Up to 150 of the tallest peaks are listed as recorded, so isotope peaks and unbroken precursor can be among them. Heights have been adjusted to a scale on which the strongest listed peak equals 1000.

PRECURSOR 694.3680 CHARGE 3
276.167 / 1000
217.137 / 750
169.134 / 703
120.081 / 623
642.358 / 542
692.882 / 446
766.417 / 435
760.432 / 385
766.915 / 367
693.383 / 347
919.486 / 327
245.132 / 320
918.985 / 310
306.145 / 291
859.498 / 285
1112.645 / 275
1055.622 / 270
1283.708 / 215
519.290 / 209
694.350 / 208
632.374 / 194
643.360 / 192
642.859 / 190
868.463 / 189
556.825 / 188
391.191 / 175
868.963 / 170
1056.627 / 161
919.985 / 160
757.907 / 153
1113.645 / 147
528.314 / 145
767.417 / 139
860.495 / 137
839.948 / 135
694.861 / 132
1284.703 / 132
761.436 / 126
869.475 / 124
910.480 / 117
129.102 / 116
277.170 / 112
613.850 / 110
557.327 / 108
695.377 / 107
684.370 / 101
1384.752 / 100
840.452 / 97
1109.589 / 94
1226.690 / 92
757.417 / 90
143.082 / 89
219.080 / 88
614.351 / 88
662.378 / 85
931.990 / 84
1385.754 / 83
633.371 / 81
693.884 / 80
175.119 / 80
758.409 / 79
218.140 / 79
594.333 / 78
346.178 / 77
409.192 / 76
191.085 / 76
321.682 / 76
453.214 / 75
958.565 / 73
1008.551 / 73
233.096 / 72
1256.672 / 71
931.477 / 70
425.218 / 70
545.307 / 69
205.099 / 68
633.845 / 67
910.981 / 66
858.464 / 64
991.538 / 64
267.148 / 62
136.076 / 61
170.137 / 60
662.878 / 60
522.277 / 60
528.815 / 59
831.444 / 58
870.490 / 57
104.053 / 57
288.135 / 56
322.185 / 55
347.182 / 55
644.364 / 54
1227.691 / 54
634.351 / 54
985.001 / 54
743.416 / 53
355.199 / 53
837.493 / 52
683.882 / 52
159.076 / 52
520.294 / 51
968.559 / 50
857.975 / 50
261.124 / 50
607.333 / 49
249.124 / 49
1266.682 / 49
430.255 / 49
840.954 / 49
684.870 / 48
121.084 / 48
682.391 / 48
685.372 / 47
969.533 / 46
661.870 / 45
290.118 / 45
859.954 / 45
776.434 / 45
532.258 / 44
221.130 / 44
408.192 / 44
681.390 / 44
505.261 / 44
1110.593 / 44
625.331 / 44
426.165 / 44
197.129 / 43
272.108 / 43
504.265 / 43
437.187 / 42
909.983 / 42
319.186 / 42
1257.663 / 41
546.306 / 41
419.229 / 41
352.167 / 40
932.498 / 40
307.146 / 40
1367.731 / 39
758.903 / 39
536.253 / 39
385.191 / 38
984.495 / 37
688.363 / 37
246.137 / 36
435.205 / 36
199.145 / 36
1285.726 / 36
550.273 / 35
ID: LMTGFFTGNGPVVQIKDTR (confidence 99%)
Chemical formula: C93H149N25O27S
Calculated monoisotopic mass: 2080.0775 Da
Mass error: +2.2 ppm
Explained intensity: 75%
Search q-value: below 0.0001
Explained peaks:
104.053 → M immonium
120.081 → F immonium
121.084 → F immonium isotope
159.076 → TG internal
169.134 → PV-CO internal
170.137 → PV-CO internal isotope
175.119 → y1
197.129 → PV internal
199.145 → VV internal
205.099 → GF internal
217.137 → a2
218.140 → a2 isotope
221.130 → FT-CO internal
233.096 → MT internal
245.132 → b2
246.137 → b2 isotope
249.124 → FT internal
272.108 → MTG-H2O internal
276.167 → y2
277.170 → y2 isotope
288.135 → TGF-H2O internal
290.118 → MTG internal
306.145 → TGF internal
307.146 → TGF internal isotope
346.178 → b3
352.167 → GFF internal
385.191 → b4-H2O
391.191 → y3
430.255 → y7++
437.187 → MTGF internal
453.214 → TGFF internal
519.290 → y4
520.294 → y4 isotope
522.277 → a5
528.314 → y9++
528.815 → y9++ isotope
532.258 → b5-H2O
550.273 → b5
556.825 → y10++
557.327 → y10++ isotope
613.850 → y11++
614.351 → y11++ isotope
632.374 → y5
633.845 → y12-NH3++
634.351 → y12-NH3++ isotope
642.358 → y12++
642.859 → y12++ isotope
643.360 → y12++ 2nd isotope
683.882 → y13-H2O++
684.370 → y13-NH3++
684.870 → y13-NH3++ isotope
685.372 → y13-NH3++ 2nd isotope
688.363 → precursor-H2O+++
757.417 → y14-H2O++
757.907 → y14-NH3++
758.409 → y14-NH3++ isotope
760.432 → y6
761.436 → y6 isotope
766.417 → y14++
766.915 → y14++ isotope
767.417 → y14++ 2nd isotope
831.444 → y15-NH3++
839.948 → y15++
840.452 → y15++ isotope
840.954 → y15++ 2nd isotope
859.498 → y7
859.954 → y16-NH3++
860.495 → y7 isotope
868.463 → y16++
868.963 → y16++ isotope
909.983 → y17-H2O++
910.480 → y17-NH3++
910.981 → y17-NH3++ isotope
918.985 → y17++
919.486 → y17++ isotope
919.985 → y17++ 2nd isotope
958.565 → y8
984.495 → y18++
985.001 → y18++ isotope
1055.622 → y9
1056.627 → y9 isotope
1112.645 → y10
1113.645 → y10 isotope
1226.690 → y11
1227.691 → y11 isotope
1266.682 → y12-NH3
1283.708 → y12
1284.703 → y12 isotope
1367.731 → y13-NH3
1384.752 → y13
1385.754 → y13 isotope

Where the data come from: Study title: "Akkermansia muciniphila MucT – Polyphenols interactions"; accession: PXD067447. The sample was taken from Akkermansia muciniphila ATCC BAA-835. Protein cleavage by trypsin. The mass spectrometer used was Orbitrap Exploris 480, with HCD as the fragmentation method.